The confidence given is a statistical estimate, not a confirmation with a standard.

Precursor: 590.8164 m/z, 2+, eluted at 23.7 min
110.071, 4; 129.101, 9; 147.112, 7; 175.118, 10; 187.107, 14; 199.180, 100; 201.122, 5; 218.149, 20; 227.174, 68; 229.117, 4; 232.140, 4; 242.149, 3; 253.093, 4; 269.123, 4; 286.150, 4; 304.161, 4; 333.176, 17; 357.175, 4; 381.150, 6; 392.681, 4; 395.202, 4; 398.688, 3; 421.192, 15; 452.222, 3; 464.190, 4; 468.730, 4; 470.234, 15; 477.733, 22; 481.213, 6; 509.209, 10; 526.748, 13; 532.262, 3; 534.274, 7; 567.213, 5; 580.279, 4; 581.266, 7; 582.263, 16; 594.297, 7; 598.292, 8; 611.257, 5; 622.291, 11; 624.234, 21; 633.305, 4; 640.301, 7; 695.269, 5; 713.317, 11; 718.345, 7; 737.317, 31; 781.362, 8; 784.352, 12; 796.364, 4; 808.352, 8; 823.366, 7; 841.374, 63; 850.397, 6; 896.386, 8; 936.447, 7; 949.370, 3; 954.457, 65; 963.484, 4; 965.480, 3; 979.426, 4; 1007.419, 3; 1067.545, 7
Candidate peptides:
1. ILLGADQHN(deam)AK (firm)
Precursor error: -5.5 ppm
Matched intensity: 66%
Cleavages seen: 10 of 10
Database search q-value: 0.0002
Protein: Multifunctional fusion protein (secDF, A5FHP4)
Residues: 332-342
Organism: Flavobacterium johnsoniae
Fragment assignments:
110.071, 4 <immonium H>; 129.101, 9 <y(1)-H2O>; 147.112, 7 <y(1)>; 175.118, 10 <?>; 187.107, 14 <?>; 199.180, 100 <a(2)>; 201.122, 5 <y(2)-NH3>; 218.149, 20 <y(2)>; 227.174, 68 <b(2)>; 229.117, 4 <?>; 232.140, 4 <?>; 242.149, 3 <internal-LGA>; 253.093, 4 <internal-HN(deam)>; 269.123, 4 <?>; 286.150, 4 <?>; 304.161, 4 <?>; 333.176, 17 <y(3)>; 357.175, 4 <internal-LGAD>; 381.150, 6 <internal-DQH>; 392.681, 4 <y(7)++>; 395.202, 4 <?>; 398.688, 3 <?>; 421.192, 15 <y(8)++>; 452.222, 3 <y(4)-H2O>; 464.190, 4 <?>; 468.730, 4 <y(9)-H2O++>; 470.234, 15 <y(4)>; 477.733, 22 <y(9)++>; 481.213, 6 <?>; 509.209, 10 <?>; 526.748, 13 <?>; 532.262, 3 <?>; 534.274, 7 <y(10)++>; 567.213, 5 <?>; 580.279, 4 <?>; 581.266, 7 <y(5)-NH3>; 582.263, 16 <?>; 594.297, 7 <?>; 598.292, 8 <y(5)>; 611.257, 5 <?>; 622.291, 11 <?>; 624.234, 21 <?>; 633.305, 4 <?>; 640.301, 7 <?>; 695.269, 5 <?>; 713.317, 11 <y(6)>; 718.345, 7 <?>; 737.317, 31 <?>; 781.362, 8 <?>; 784.352, 12 <y(7)>; 796.364, 4 <?>; 808.352, 8 <?>; 823.366, 7 <y(8)-H2O>; 841.374, 63 <y(8)>; 850.397, 6 <?>; 896.386, 8 <?>; 936.447, 7 <y(9)-H2O>; 949.370, 3 <?>; 954.457, 65 <y(9)>; 963.484, 4 <b(9)>; 965.480, 3 <?>; 979.426, 4 <?>; 1007.419, 3 <?>; 1067.545, 7 <y(10)>

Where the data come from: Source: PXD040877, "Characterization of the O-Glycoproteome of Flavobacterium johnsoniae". Derived from Flavobacterium johnsoniae UW101. The sample: strain: UW101; material: soluble fraction; extract: SDS-PAGE gel bands, trypsin digest. enzyme=trypsin. MS instrument: Orbitrap Fusion Lumos.